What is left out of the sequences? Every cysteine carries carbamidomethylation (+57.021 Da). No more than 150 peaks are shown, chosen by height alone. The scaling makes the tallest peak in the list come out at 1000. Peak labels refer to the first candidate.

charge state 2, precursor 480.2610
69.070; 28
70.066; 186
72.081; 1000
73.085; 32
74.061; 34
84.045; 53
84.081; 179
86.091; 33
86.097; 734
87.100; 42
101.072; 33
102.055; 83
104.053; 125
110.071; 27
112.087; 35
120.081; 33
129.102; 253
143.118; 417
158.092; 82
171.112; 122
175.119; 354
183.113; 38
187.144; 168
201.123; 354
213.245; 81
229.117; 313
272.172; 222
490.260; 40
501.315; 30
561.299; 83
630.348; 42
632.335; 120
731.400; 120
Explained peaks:
72.081 V immonium
73.085 V immonium isotope
84.045 E-H2O immonium
86.097 L/I immonium
87.100 L/I immonium isotope
102.055 E immonium
112.087 R-NH3 immonium
143.118 VA-CO internal
158.092 y1-NH3
171.112 VA internal
175.119 y1
201.123 a2
229.117 b2
490.260 y4
561.299 y5
632.335 y6
731.400 y7
First choice: VEVAASLDR (prob. 0.99)
PTMs: none
Elemental formula: C40H70N12O15
Share of listed intensity explained: 72%
Bond coverage: 5 of 8
From protein: DNA-directed RNA polymerase subunit beta' (rpoC, A0A147F9T3)
Protein positions: 690-698
Observed mass: 958.507 Da
Stretches of unproven order: V1-E2, S6-D8

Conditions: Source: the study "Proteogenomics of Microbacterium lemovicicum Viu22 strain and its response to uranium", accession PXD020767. organism=Microbacterium sp. LEw-1055. The sample: strain: Viu22. Enzymatic digestion was performed using trypsin. The experiment used Q Exactive HF as its mass spectrometer.